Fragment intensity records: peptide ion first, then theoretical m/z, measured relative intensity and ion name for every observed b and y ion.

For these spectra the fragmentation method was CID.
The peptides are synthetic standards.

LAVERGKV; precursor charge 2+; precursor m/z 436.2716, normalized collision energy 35
185.128  54% b2
246.181  2% y2
284.197  8% b3
294.677  6% y5^2+
303.203  4% y3
313.685  1% b6^2+
344.211  90% y6^2+
377.732  62% b7^2+
379.730  78% y7^2+
413.239  14% b4
459.304  20% y4
569.341  7% b5
588.346  50% y5
626.362  4% b6
687.415  100% y6
754.457  12% b7
758.452  25% y7

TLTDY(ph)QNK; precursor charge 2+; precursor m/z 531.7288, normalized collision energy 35
215.139  22% b2
316.187  5% b3
389.214  2% y3
424.663  21% y6^2+
431.214  5% b4
481.205  3% y7^2+
632.244  7% y4
674.243  1% b5
747.271  14% y5
802.302  2% b6
848.319  100% y6
916.345  3% b7

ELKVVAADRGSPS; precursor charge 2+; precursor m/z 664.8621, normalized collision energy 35
203.103  10% y2
243.134  1% b2
356.224  2% b7^2+
371.229  7% b3
413.737  1% b8^2+
430.217  3% y9^2+
470.297  25% b4
479.751  2% y10^2+
491.788  3% b9^2+
503.257  16% y5
543.799  38% y11^2+
563.814  12% b11^2+
569.366  15% b5
600.341  39% y12^2+
612.341  86% b12^2+
618.284  17% y6
640.403  7% b6
689.321  26% y7
711.440  3% b7
760.358  68% y8
826.467  7% b8
859.427  100% y9
958.495  46% y10
982.568  2% b9
1039.589  1% b10
1086.590  3% y11
1126.621  36% b11

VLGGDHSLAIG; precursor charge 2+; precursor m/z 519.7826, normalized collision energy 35
189.123  8% y2
213.160  22% b2
260.160  3% y3
270.181  2% b3
327.203  1% b4
385.196  1% y8^2+
390.206  1% b8^2+
413.706  11% y9^2+
425.725  18% b9^2+
442.230  2% b5
460.277  3% y5
470.248  13% y10^2+
482.267  100% b10^2+
579.289  3% b6
597.336  2% y6
666.321  2% b7
712.362  3% y7
769.384  4% y8
779.405  9% b8
826.405  91% y9
850.442  43% b9
939.489  3% y10

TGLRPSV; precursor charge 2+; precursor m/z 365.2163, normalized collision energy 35
118.086  7% y1
159.076  39% b2
205.118  5% y2
214.634  9% b4^2+
263.161  2% b5^2+
272.160  15% b3
286.182  5% y5^2+
302.171  49% y3
306.677  24% b6^2+
314.692  19% y6^2+
428.262  51% b4
458.272  67% y4
525.314  6% b5
571.356  100% y5
612.346  26% b6
628.378  34% y6

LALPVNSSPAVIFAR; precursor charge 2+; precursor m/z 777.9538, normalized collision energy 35
393.224  4% y3
494.334  1% b5
506.309  5% y4
608.377  1% b6
629.351  100% y12^2+
685.893  27% y13^2+
695.409  1% b7
773.467  3% y7
860.499  8% y8
947.531  7% y9
1049.599  2% b11
1061.574  12% y10
1160.642  2% y11
1162.683  2% b12
1257.695  10% y12

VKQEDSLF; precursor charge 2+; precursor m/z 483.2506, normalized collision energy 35
166.086  52% y1
228.171  31% b2
279.170  15% y2
300.653  1% b5^2+
344.169  1% b6^2+
356.229  13% b3
366.202  8% y3
400.711  23% b7^2+
433.716  2% y7^2+
600.299  15% b5
610.272  8% y5
687.331  12% b6
738.330  43% y6
800.415  100% b7
866.425  5% y7

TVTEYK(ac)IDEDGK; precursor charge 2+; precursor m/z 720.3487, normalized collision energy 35
204.134  1% y2
302.171  4% b3
319.161  6% y3
431.214  5% b4
448.204  10% y4
496.750  2% b8^2+
505.245  6% y8^2+
563.231  42% y5
569.767  1% y9^2+
594.277  6% b5
620.291  100% y10^2+
647.296  2% b11^2+
669.825  2% y11^2+
676.315  33% y6
764.383  10% b6
846.420  29% y7
877.467  17% b7
992.494  10% b8
1009.484  39% y8
1121.536  7% b9
1138.526  18% y9
1236.563  6% b10
1239.574  60% y10
1293.584  3% b11

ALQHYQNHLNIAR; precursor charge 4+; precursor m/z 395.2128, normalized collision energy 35
185.128  10% b2
376.868  4% y9^3+
422.555  8% y10^3+
465.241  100% y11^3+
473.283  4% y4
483.267  2% y8^2+
496.738  4% b8^2+
502.936  36% y12^3+
564.799  4% y9^2+